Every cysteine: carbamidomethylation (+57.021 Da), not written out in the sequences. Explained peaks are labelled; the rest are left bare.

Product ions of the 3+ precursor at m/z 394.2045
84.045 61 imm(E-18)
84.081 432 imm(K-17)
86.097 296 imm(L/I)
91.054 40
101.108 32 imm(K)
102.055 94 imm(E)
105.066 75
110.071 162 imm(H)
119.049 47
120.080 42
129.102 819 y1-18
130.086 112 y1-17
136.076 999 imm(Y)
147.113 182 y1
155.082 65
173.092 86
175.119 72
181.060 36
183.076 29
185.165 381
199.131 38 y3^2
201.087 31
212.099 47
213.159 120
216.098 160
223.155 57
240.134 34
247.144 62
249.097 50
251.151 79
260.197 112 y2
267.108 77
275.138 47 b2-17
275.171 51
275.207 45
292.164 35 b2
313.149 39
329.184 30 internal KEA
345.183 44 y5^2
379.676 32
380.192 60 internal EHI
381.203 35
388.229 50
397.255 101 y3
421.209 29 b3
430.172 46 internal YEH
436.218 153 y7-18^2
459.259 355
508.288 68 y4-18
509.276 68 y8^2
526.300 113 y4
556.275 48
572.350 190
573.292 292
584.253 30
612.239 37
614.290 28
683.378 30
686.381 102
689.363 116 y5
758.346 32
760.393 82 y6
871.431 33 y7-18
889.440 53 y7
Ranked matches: {"YKEAYEHIK": 0.99}
Chemical formula: C55H81N13O16 | Explained intensity: 60% | Organism: Mus musculus | Measured neutral mass: 1179.592 Da

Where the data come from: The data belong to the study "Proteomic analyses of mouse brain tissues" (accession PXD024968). Sample: Mus musculus. The study examines brain proteome changes in a creatine transporter (Slc6a8) knockout mouse model of creatine transporter deficiency and the effect of intranasal dodecyl creatine ester treatment. Label-free proteomics was done on cortex, hippocampus, cerebellum, brain stem and muscle from wild-type, vehicle-treated knockout and treated knockout mice (8 per group). This run set holds vehicle-treated knockout and wild-type mice. Cleavage enzyme: trypsin. Mass spectrometer: Q Exactive HF. Fragmentation method: HCD.